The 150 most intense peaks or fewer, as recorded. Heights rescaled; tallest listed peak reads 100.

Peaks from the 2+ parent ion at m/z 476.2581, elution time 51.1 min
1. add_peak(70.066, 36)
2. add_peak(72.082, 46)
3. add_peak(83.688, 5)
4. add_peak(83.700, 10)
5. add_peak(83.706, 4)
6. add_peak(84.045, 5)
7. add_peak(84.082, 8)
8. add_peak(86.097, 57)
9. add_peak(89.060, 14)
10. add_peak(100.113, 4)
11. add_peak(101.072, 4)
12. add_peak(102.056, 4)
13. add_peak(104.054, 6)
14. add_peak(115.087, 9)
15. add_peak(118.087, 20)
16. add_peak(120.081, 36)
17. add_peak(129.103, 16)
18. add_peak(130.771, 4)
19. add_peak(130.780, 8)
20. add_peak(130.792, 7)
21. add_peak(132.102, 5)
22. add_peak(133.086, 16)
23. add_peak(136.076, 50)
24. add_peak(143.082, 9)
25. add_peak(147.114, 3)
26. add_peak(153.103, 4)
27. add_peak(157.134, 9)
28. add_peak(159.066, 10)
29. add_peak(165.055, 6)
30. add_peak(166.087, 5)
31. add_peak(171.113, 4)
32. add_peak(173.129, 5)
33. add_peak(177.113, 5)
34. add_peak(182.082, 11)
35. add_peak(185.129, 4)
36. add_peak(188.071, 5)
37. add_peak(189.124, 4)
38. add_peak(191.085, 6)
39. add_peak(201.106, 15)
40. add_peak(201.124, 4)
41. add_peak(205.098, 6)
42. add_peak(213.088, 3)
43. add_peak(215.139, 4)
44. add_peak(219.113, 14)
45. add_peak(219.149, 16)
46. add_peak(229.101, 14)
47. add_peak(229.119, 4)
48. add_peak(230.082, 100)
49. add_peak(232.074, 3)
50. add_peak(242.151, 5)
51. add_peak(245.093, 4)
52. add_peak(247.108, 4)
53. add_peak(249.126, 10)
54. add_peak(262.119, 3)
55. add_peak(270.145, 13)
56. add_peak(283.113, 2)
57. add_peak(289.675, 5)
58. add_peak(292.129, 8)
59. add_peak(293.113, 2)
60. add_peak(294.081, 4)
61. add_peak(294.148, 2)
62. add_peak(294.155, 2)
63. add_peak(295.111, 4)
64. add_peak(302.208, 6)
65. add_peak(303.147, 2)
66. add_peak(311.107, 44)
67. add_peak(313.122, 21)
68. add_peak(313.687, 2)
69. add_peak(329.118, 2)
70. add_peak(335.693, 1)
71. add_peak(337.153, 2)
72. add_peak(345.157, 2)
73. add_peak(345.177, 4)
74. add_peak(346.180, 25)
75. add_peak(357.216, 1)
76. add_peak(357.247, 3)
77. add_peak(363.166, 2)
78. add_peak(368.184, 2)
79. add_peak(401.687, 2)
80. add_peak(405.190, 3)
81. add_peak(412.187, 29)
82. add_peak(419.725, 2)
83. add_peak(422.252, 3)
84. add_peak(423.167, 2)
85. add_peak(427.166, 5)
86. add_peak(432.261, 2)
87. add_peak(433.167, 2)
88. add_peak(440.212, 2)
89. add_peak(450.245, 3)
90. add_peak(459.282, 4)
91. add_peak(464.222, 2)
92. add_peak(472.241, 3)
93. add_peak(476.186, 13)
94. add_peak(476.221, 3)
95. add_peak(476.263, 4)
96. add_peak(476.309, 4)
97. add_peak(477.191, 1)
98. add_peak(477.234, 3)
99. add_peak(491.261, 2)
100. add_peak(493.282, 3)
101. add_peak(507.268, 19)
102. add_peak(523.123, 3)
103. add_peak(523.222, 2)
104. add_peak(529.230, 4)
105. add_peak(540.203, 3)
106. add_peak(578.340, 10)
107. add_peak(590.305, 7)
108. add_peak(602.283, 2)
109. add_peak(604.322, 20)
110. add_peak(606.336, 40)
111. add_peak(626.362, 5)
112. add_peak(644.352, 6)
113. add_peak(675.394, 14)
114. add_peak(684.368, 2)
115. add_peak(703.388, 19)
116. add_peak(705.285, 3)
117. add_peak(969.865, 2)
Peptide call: AIQHGVPMV (prob. 98%)
Modifications: none | Chemical formula: C42H70N12O11S | Calculated monoisotopic mass: 950.5008 Da | Explained intensity: 30% | Backbone bonds with an ion: 6 of 8 | Source protein: UDP-glucuronosyltransferase 3A2 (UGT3A2, Q3SY77) | Species: Homo sapiens | Precursor neutral mass: 950.502 Da | Order taken from the database: A1-I2, Q3-H4
Ions assigned: 118.087 -> y1 +V | 249.126 -> y2 +M | 346.180 -> y3 +P | 185.129 -> b2 +AI | 450.245 -> b4 +QH | 507.268 -> b5 +G | 606.336 -> b6 +V | 703.388 -> b7 +P | 157.134 -> a2 | 422.252 -> a4 | 578.340 -> a6 | 675.394 -> a7 | 294.155 -> internal HGV | 70.066 -> imm(P) | 72.082 -> imm(V) | 84.045 -> imm(Q-NH3) | 86.097 -> imm(L/I) | 101.072 -> imm(Q) | 104.054 -> imm(M)

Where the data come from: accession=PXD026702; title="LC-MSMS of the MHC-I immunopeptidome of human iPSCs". The material is from Homo sapiens. No digest: the peptides were measured without adding a protease. Data acquired on Q Exactive HF.